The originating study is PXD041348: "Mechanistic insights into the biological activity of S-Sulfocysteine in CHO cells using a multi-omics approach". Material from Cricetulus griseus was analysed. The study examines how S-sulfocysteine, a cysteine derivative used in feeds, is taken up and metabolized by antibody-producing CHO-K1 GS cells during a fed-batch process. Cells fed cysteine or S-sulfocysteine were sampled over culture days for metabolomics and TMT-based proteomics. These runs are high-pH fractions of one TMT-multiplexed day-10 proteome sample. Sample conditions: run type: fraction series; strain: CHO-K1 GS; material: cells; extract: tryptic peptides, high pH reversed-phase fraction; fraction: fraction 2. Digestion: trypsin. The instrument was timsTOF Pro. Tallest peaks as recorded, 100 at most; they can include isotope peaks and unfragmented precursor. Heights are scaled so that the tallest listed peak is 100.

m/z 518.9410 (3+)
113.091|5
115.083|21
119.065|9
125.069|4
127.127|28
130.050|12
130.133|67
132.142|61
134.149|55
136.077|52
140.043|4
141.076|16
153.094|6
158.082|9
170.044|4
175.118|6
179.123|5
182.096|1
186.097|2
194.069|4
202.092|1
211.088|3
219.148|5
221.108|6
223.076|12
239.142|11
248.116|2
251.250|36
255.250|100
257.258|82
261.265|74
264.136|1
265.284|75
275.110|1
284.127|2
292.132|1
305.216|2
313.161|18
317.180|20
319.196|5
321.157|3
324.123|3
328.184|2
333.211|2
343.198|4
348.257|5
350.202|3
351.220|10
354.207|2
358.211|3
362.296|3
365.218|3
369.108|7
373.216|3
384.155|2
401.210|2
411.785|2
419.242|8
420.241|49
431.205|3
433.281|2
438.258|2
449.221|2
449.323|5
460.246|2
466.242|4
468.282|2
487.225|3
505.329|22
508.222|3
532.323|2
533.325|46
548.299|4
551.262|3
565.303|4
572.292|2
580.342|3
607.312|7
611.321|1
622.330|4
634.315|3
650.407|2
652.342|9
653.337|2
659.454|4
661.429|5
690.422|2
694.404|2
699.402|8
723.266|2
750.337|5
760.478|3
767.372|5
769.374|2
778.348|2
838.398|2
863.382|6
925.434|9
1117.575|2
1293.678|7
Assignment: [TMTpro]-DLPSADSVQYR
Confidence in the match: 99%
Molecular formula: C61[13C]7H108N16[15N]2O23 | Calculated mass: 1553.8010 Da | Mass error: +0.1 ppm | Bond coverage: 9 of 10 | Neutral mass: 1553.801 Da
Peak annotations:
mz,ion
130.133,reporter
132.142,reporter
134.149,reporter
136.077,immonium Y
420.241,b1
533.325,b2
127.127,reporter
505.329,a2
652.342,y5
925.434,y8
699.402,b4-18
175.118,y1
750.337,y6-17
767.372,y6
466.242,y3
565.303,y4
321.157,y2-17
305.216,intact tag
449.221,y3-17
1117.575,y10-18
838.398,y7